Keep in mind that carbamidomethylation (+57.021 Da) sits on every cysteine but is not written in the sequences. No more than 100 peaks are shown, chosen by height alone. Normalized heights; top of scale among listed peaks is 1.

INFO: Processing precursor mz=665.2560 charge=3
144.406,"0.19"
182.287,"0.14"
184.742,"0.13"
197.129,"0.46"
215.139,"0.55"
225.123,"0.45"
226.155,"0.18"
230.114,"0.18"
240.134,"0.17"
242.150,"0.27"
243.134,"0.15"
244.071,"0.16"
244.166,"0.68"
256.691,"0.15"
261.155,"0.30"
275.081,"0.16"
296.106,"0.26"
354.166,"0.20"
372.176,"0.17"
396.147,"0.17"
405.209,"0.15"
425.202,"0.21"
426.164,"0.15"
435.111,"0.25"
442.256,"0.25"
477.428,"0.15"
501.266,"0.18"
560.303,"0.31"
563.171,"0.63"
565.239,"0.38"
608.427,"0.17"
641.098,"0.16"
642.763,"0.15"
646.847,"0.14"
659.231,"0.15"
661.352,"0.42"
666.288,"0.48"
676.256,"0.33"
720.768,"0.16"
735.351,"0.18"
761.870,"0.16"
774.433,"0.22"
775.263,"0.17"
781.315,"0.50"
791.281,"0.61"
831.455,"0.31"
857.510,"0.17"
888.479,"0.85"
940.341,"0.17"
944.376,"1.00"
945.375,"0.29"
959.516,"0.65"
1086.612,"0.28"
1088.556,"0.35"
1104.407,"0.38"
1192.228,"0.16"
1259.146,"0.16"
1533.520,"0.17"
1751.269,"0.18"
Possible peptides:
1. CCNQLDVCYDTCGSNK: firm
Mods: only the fixed ones; Theoretical neutral mass: 1992.7434 Da; Bonds covered: 10 of 15; Species: Sparus aurata; Neutral mass: 1992.746 Da; Order not shown by the fragments: C1-N3, D10-T11, G13-S14, N15-K16
Ion assignments: y2 = 261.155, y4 = 405.209, y5 = 565.239, y7 = 781.315, y8 = 944.376, y9 = 1104.407, b3 = 435.111, b4 = 563.171, b5 = 676.256, b6 = 791.281, b5-NH3 = 659.231, y8 M+1 = 945.375

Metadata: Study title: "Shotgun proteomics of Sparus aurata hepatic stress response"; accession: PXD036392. Source organism: Sparus aurata. Sample conditions: material: liver; trial: net handling; time: 45 days. Enzymatic digestion was performed using trypsin. The peptides were measured on Q Exactive.